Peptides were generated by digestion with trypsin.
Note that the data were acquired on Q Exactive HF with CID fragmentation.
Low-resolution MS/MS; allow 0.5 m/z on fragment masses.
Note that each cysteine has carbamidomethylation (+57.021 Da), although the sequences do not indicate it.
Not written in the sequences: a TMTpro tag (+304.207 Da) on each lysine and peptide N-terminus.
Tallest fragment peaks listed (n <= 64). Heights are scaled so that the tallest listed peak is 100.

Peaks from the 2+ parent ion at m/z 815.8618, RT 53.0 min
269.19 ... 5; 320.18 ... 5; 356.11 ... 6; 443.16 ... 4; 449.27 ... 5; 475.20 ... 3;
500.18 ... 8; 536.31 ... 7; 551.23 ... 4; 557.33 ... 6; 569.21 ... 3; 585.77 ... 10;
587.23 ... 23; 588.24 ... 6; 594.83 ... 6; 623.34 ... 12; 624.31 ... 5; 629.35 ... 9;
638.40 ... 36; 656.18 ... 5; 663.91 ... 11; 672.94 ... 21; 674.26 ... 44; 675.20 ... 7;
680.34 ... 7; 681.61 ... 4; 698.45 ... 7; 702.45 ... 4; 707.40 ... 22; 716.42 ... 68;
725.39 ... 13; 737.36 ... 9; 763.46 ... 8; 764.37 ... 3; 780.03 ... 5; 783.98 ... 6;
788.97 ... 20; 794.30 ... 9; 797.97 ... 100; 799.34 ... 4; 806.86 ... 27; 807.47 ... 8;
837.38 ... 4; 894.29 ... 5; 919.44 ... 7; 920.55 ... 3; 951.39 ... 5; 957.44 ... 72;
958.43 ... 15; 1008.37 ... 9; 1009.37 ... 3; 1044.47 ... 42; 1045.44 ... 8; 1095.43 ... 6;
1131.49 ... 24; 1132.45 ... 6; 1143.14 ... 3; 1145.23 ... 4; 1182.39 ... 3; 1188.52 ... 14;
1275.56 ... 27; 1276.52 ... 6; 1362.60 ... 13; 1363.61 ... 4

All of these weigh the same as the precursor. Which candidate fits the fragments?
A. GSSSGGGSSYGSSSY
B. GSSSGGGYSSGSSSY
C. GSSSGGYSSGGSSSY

Option B: GSSSGGGYSSGSSSY.

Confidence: 0.99
Interpreted peaks:
m/z 957.44: b(8)
m/z 674.26: y(7)
m/z 1044.47: b(9)
m/z 806.86: precursor-H2O²⁺
m/z 1275.56: b(12)
m/z 1131.49: b(10)
m/z 587.23: y(6)
m/z 958.43: b(8)+i
m/z 1188.52: b(11)
m/z 1362.60: b(13)
m/z 623.34: b(4)
m/z 794.30: b(7)
m/z 1008.37: y(11)
m/z 737.36: b(6)
m/z 1045.44: b(9)+i
m/z 500.18: y(5)
m/z 675.20: y(7)+i
m/z 536.31: b(3)
m/z 680.34: b(5)
m/z 356.11: y(3)
m/z 1095.43: y(12)
m/z 1132.45: b(10)+i
m/z 1276.52: b(12)+i
m/z 588.24: y(6)+i
m/z 894.29: y(9)
m/z 656.18: y(7)-H2O
m/z 269.19: y(2)
m/z 624.31: b(4)+i
m/z 449.27: b(2)
m/z 951.39: y(10)
m/z 837.38: y(8)
m/z 443.16: y(4)
m/z 1363.61: b(13)+i
m/z 569.21: y(6)-H2O
m/z 1182.39: y(13)
m/z 1009.37: y(11)+i